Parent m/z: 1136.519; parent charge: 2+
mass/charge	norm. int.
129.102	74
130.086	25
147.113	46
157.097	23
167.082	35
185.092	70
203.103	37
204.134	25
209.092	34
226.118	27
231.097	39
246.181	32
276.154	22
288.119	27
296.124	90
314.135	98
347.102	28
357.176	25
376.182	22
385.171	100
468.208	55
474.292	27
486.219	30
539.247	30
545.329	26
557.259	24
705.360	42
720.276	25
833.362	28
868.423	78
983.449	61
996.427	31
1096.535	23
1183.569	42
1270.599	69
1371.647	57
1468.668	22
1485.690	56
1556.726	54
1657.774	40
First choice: TEPSEATANTSSIDYC[Carbamidomethyl]ADIVK
Estimated confidence: 95%
Not ruled out: TEPSAETANTSSIDYC[Carbamidomethyl]ADIVK 5%
The order of two neighbouring residues is in doubt.
Cleavages seen: 15 of 20
Precursor neutral mass: 2271.023 Da
What each peak is under the best match:
129.10  y1-H2O
130.09  y1-NH3
147.11  y1
157.10  PS-CO internal
167.08  PS-H2O internal
185.09  PS internal
203.10  a2
231.10  b2
246.18  y2
288.12  SEA internal
296.12  EPS-H2O internal
314.14  EPS internal
347.10  C[Carbamidomethyl]AD internal
385.17  PSEA internal
474.29  y4
486.22  PSEAT internal
545.33  y5
557.26  PSEATA internal
705.36  y6
868.42  y7
983.45  y8
1096.54  y9
1183.57  y10
1270.60  y11
1371.65  y12
1468.67  y13-NH3
1485.69  y13
1556.73  y14
1657.77  y15

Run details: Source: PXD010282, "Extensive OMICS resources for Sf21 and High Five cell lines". The study's record names Spodoptera frugiperda and Trichoplusia ni. The digest was prepared with trypsin. Note that fragments of known charge are reported as if singly charged.